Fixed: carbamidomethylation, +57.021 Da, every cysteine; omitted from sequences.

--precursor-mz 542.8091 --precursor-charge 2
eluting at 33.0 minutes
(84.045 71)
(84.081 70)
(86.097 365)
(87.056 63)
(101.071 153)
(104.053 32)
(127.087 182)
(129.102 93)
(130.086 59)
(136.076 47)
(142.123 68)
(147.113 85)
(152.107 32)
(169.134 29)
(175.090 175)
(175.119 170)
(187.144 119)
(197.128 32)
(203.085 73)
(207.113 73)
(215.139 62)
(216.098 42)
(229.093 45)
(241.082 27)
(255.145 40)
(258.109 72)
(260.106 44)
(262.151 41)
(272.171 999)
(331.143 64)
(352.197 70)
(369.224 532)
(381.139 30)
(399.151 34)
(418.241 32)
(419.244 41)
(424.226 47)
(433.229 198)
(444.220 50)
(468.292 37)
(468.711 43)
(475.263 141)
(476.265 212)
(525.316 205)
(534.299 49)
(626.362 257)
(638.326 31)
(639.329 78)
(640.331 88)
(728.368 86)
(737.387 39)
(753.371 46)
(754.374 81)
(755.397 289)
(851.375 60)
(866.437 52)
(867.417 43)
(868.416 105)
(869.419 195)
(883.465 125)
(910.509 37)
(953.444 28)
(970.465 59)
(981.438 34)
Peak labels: 147.11 (y1); 444.22 (b4); 728.37 (b7); 129.10 (y1-H2O); 130.09 (y1-NH3); 910.51 (y9-H2O); 534.30 (parent-NH3^2); 84.08 (imm. K-NH3); 86.10 (imm. L/I); 87.06 (imm. N)
Candidate: RTADINGPIK (90%)
Modified residues: none | Cleavages seen: 3 of 9 | Precursor neutral mass: 1083.604 Da
Probable co-eluting peptide: AMQETGVPPR (2+), giving 175.12 (y1); 203.09 (b2); 272.17 (y2); 331.14 (b3); 369.22 (y3); 468.29 (y4); 525.32 (y5); 626.36 (y6); 883.47 (y8)

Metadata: The sample is from Segatella baroniae B14. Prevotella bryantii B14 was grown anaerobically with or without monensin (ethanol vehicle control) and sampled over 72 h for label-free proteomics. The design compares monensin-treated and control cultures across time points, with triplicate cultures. Sample conditions: strain: B14; material: cells; medium: M2-B. The protease used was trypsin. The instrument in this experiment was Q Exactive HF; ions were fragmented by HCD.